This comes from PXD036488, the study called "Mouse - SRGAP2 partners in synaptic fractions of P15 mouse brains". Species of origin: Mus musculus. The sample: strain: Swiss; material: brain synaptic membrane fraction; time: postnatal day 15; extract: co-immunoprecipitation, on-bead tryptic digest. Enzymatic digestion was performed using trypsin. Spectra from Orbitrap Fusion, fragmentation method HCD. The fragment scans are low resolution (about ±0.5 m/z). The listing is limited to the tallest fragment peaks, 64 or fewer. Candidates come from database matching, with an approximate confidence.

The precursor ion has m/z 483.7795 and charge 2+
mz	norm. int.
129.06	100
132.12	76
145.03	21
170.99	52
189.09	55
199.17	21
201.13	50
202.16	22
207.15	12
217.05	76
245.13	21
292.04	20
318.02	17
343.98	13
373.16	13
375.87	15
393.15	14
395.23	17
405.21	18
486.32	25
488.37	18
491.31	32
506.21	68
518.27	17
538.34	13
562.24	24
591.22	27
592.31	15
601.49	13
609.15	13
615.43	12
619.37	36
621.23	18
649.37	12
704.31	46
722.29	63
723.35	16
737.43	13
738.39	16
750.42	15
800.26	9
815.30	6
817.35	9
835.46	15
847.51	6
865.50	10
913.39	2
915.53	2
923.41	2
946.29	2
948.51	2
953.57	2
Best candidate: TDTYKLIL - 99%
Mods: none | Calculated mass: 965.5433 Da | Precursor mass error: +1.1 ppm | Explained intensity: 43% | Bonds covered: 7 of 7 | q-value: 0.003 | Source protein: Immunoglobulin G-binding protein G (spg, P06654) | Residues: 226-233 | Species: Streptococcus sp. | Peptide ends: one end was not made by the enzyme
Identified fragments: {"132.12": "y1", "217.05": "b2", "722.29": "b6", "189.09": "a2", "704.31": "b6-H2O", "591.22": "b5-H2O", "486.32": "y4", "245.13": "y2", "318.02": "b3", "723.35": "b6 isotope", "835.46": "b7", "750.42": "y6", "375.87": "y6^2", "609.15": "b5", "649.37": "y5", "865.50": "y7", "817.35": "b7-H2O", "847.51": "y7-H2O"}